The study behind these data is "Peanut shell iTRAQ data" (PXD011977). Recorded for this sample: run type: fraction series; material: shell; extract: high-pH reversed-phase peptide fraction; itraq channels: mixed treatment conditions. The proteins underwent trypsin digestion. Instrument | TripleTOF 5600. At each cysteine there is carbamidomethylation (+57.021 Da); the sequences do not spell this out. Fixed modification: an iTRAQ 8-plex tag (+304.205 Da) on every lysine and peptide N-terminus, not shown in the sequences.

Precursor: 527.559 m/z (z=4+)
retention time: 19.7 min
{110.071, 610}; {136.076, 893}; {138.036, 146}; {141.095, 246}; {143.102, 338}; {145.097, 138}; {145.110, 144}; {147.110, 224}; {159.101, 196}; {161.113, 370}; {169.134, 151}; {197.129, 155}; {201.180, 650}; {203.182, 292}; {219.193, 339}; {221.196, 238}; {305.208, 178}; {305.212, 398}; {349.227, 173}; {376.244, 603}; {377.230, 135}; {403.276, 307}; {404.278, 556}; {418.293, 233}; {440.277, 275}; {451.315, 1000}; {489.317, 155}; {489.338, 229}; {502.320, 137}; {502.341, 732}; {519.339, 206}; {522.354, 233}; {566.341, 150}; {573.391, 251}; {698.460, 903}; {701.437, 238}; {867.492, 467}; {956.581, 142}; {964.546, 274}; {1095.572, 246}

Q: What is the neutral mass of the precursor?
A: The neutral mass is 2106.207 Da, from (m/z − 1.00728) × 4.

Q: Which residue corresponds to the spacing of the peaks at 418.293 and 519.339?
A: Spacing 101.046 -> threonine (T), residue mass 101.048.

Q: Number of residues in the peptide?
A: A total of 13 residues.

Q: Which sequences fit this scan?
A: ITPHNPMLITYAK [very high, 99%]

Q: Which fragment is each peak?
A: 451.315: y1+; 522.354: y2+; 418.293: b1+; 519.339: b2+; 377.230: b4++; 867.492: b5+; 964.546: b6+; 1095.572: b7+; 110.071: imm. H; 136.076: imm. Y; 305.208: tag ion

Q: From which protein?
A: RRM domain-containing protein (Ahy_B06g080555, A0A444YIA4), residues 228 to 240.

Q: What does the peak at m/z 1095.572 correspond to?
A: You are looking at b7+ at m/z 1095.572, which corresponds to the first 7 residues (ITPHNPM), charge 1+.